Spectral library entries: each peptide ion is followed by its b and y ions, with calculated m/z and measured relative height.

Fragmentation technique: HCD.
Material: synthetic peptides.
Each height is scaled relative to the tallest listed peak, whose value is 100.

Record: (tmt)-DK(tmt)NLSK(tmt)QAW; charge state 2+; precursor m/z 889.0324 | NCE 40
BEGIN PEAKS
205.097, 5 <y1>
345.197, 61 <b1>
465.295, 5 <b4++>
508.811, 7 <b5++>
687.440, 59 <b6++>
702.455, 27 <b2>
716.937, 75 <y8++>
751.469, 100 <b7++>
761.451, 28 <y4>
786.987, 28 <b8++>
816.498, 72 <b3>
848.483, 32 <y5>
929.582, 42 <b4>
961.567, 16 <y6>
1016.614, 32 <b5>
1075.610, 13 <y7>
1432.868, 17 <y8>
END PEAKS

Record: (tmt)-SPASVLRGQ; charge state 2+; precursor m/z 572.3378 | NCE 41
BEGIN PEAKS
147.076, 5 <y1>
204.098, 9 <y2>
317.202, 55 <b1>
360.199, 6 <y3>
414.240, 4 <y8++>
470.793, 20 <b7++>
473.283, 7 <y4>
485.292, 17 <b3>
499.303, 9 <b8++>
659.383, 13 <y6>
671.393, 64 <b5>
730.421, 13 <y7>
784.477, 21 <b6>
827.473, 100 <y8>
END PEAKS

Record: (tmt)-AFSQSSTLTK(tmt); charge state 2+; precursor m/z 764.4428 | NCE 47
BEGIN PEAKS
301.207, 100 <b1>
376.276, 40 <y1>
448.276, 41 <b2>
477.323, 24 <y2>
535.308, 26 <b3>
590.407, 10 <y3>
663.366, 18 <b4>
691.455, 7 <y4>
750.398, 13 <b5>
778.487, 2 <y5>
837.430, 8 <b6>
865.519, 4 <y6>
938.478, 2 <b7>
END PEAKS

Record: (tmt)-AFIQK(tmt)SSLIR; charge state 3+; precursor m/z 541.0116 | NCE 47
BEGIN PEAKS
175.119, 100 <y1>
288.203, 9 <y2>
301.207, 45 <b1>
401.287, 5 <y3>
448.276, 66 <b2>
466.808, 4 <y6++>
488.319, 7 <y4>
523.842, 20 <b5++>
530.837, 6 <y7++>
561.360, 29 <b3>
567.358, 23 <b6++>
575.351, 14 <y5>
587.379, 7 <y8++>
610.874, 34 <b7++>
660.914, 10 <y9++>
667.416, 4 <b8++>
689.418, 17 <b4>
932.609, 4 <y6>
1060.668, 4 <y7>
END PEAKS

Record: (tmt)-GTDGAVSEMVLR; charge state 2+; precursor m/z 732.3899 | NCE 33
BEGIN PEAKS
175.119, 54 <y1>
287.192, 11 <b1>
288.203, 6 <y2>
387.271, 3 <y3>
388.239, 10 <b2>
503.266, 100 <b3>
518.312, 23 <y4>
560.288, 4 <b4>
589.298, 3 <y11++>
631.325, 14 <b5>
647.354, 4 <y5>
730.393, 21 <b6>
734.387, 6 <y6>
817.425, 7 <b7>
833.455, 10 <y7>
904.492, 3 <y8>
946.468, 32 <b8>
961.514, 76 <y9>
1076.541, 6 <y10>
1077.508, 24 <b9>
1176.577, 16 <b10>
1177.588, 12 <y11>
END PEAKS

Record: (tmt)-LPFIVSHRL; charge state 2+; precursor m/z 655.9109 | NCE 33
BEGIN PEAKS
288.203, 2 <y2>
343.254, 100 <b1>
425.262, 3 <y3>
484.787, 4 <y8++>
512.294, 3 <y4>
587.375, 4 <b3>
590.364, 13 <b8++>
611.362, 5 <y5>
700.460, 6 <b4>
724.446, 4 <y6>
799.528, 5 <b5>
871.515, 2 <y7>
886.560, 5 <b6>
968.568, 79 <y8>
END PEAKS

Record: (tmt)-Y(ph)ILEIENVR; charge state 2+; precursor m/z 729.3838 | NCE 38
BEGIN PEAKS
175.119, 87 <y1>
274.187, 22 <y2>
388.230, 55 <y3>
473.200, 56 <b1>
517.273, 22 <y4>
586.284, 35 <b2>
630.357, 50 <y5>
699.368, 49 <b3>
759.400, 20 <y6>
828.411, 100 <b4>
872.484, 26 <y7>
941.495, 39 <b5>
985.568, 32 <y8>
1070.537, 25 <b6>
1184.580, 20 <b7>
1283.649, 12 <b8>
END PEAKS

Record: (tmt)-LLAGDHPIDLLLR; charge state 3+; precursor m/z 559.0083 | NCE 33
BEGIN PEAKS
175.119, 11 <y1>
288.203, 2 <y2>
343.254, 6 <b1>
401.287, 4 <y3>
418.745, 27 <b6++>
420.271, 28 <y7++>
456.338, 8 <b2>
467.271, 2 <b7++>
488.801, 6 <y8++>
514.371, 18 <y4>
523.813, 3 <b8++>
527.375, 5 <b3>
581.327, 16 <b9++>
584.397, 5 <b4>
610.343, 2 <y11++>
629.398, 39 <y5>
637.869, 9 <b10++>
666.885, 2 <y12++>
694.411, 3 <b11++>
699.424, 100 <b5>
742.482, 25 <y6>
836.483, 21 <b6>
839.535, 77 <y7>
976.594, 2 <y8>
END PEAKS

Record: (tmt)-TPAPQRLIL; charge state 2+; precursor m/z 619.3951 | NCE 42
BEGIN PEAKS
132.102, 3 <y1>
245.186, 7 <y2>
331.218, 89 <b1>
370.245, 3 <y6++>
428.271, 2 <b2>
440.764, 45 <b6++>
454.290, 3 <y8++>
497.306, 9 <b7++>
499.308, 100 <b3>
514.371, 6 <y4>
553.848, 6 <b8++>
596.361, 2 <b4>
642.430, 2 <y5>
724.419, 9 <b5>
739.482, 18 <y6>
810.520, 7 <y7>
907.572, 60 <y8>
END PEAKS

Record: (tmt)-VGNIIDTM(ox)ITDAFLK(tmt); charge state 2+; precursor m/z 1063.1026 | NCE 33
BEGIN PEAKS
329.239, 41 <b1>
376.276, 71 <y1>
386.260, 6 <b2>
489.360, 35 <y2>
500.303, 35 <b3>
613.387, 53 <b4>
636.428, 29 <y3>
707.465, 82 <y4>
726.471, 29 <b5>
822.492, 18 <y5>
841.498, 100 <b6>
923.540, 29 <y6>
942.546, 24 <b7>
1036.624, 12 <y7>
1202.665, 12 <b9>
1284.707, 18 <y9>
1399.734, 12 <y10>
END PEAKS

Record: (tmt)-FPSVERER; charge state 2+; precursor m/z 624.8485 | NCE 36
BEGIN PEAKS
175.119, 92 <y1>
304.162, 19 <y2>
377.239, 100 <b1>
436.733, 19 <y7++>
460.263, 17 <y3>
473.271, 17 <b6++>
537.793, 22 <b7++>
561.323, 12 <b3>
589.305, 3 <y4>
660.392, 13 <b4>
688.374, 3 <y5>
775.406, 4 <y6>
789.434, 27 <b5>
872.458, 69 <y7>
945.536, 9 <b6>
END PEAKS